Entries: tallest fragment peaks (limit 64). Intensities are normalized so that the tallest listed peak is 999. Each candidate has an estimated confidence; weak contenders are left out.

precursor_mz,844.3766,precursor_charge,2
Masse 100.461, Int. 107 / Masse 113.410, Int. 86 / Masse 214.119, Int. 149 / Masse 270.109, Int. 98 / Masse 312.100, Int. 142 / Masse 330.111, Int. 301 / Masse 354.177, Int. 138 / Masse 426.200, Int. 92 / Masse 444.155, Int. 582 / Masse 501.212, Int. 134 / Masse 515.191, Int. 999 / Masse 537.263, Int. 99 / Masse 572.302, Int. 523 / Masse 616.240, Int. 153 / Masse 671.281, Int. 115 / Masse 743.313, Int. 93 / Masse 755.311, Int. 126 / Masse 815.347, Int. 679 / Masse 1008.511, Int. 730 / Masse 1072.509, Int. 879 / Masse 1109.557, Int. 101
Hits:
- C(pyrocam)SVNATPQQM(ox)PQAEK: 40%
Observed mass: 1686.739 Da
Assignments:
214.119 int. VN
312.100 b3-H2O
330.111 b3
354.177 int. PQQ
426.200 int. PQAE
444.155 b4
501.212 int. PQQM(ox)
515.191 b5
572.302 y5
616.240 b6
1008.511 y9-CH4SO
1072.509 y9
1109.557 y10-CH4SO

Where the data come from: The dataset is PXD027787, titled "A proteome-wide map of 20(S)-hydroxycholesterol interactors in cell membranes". Biological source: Mus musculus. For digestion, trypsin was used. The experiment used HCD for fragmentation.